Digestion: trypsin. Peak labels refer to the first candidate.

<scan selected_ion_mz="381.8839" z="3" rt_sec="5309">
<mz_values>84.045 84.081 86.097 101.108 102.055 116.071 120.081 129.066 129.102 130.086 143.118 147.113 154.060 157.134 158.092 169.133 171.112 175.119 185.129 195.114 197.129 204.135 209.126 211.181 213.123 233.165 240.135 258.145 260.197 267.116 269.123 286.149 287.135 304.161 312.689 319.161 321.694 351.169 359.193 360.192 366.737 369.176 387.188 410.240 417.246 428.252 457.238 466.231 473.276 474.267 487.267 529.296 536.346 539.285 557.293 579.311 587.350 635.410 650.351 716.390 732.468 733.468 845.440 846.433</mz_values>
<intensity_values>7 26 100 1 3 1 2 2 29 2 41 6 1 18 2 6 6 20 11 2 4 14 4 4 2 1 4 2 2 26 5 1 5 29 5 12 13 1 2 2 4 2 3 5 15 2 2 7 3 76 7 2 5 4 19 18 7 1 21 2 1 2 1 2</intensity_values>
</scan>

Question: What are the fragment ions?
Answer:
84.045  imm. E-18
84.081  imm. K-17
86.097  imm. L/I
101.108  imm. K
102.055  imm. E
143.118  a2
158.092  y1-17
171.112  b2
175.119  y1
209.126  y3(2+)
240.135  KE-18 internal
258.145  KE internal
286.149  y2-18
287.135  y2-17
304.161  y2
369.176  KEE-18 internal
387.188  KEE internal
410.240  b4-18
417.246  y3
428.252  b4
457.238  y4-17
474.267  y4
487.267  y8(2+)
529.296  a5
539.285  b5-18
557.293  b5
587.350  y5
716.390  y6
845.440  y7

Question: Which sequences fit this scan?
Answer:
1. GIKEELGLER, high, 99%
Further peaks fit a co-eluting peptide: IALFDGK [z=2] - y1 147.113, b2 185.129, y2 204.135, y3 319.161, y4 466.231, y5 579.311, y6 650.351